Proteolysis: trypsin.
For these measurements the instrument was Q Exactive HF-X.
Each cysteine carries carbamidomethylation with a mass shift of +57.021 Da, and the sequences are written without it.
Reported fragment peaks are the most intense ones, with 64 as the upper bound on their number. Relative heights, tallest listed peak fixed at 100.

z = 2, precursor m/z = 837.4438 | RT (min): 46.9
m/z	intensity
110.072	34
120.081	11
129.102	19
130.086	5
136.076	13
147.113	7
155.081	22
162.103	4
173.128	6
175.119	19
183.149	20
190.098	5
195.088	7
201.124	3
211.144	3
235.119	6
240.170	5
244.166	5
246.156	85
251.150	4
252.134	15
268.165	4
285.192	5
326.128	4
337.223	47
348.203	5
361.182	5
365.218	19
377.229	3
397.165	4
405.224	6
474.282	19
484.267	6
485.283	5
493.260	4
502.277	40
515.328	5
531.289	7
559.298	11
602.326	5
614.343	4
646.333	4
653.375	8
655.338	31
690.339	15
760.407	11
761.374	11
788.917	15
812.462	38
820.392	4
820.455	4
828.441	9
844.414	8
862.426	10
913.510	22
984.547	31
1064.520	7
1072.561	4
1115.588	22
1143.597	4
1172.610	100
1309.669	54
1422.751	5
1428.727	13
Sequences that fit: {"PGPIHGMATPLAGIDAR": "99%"}
Formula: C73H120N22O21S
Theoretical neutral mass: 1672.8719 Da
Precursor mass error: +0.7 ppm
Share of listed intensity explained: 85%
Bonds covered: 14 of 16
Measured neutral mass: 1672.873 Da
Peptide ends: one end was not made by the enzyme
Annotated peaks: 110.072: imm(H), 155.081: b2+, 175.119: y1+, 183.149: internal PI-CO, 195.088: internal HG, 211.144: internal PI, 246.156: y2+, 251.150: internal IH, 252.134: b3+, 268.165: internal GPI, 326.128: internal HGM, 337.223: a4+, 348.203: internal PIH, 361.182: y3+, 365.218: b4+, 397.165: internal HGMA, 405.224: internal GPIH, 474.282: a5+, 484.267: b5-H2O+, 502.277: b5+, 531.289: y5+, 559.298: b6+, 602.326: y6+, 646.333: y13-H2O++, 655.338: y13++, 690.339: b7+, 760.407: y15++, 761.374: b8+, 788.917: y16++, 812.462: y8+, 828.441: prec-H2O++, 844.414: b9-H2O+, 862.426: b9+, 913.510: y9+, 984.547: y10+, 1072.561: b11+, 1115.588: y11+, 1143.597: b12+, 1172.610: y12+, 1309.669: y13+, 1422.751: y14+, 1428.727: b15+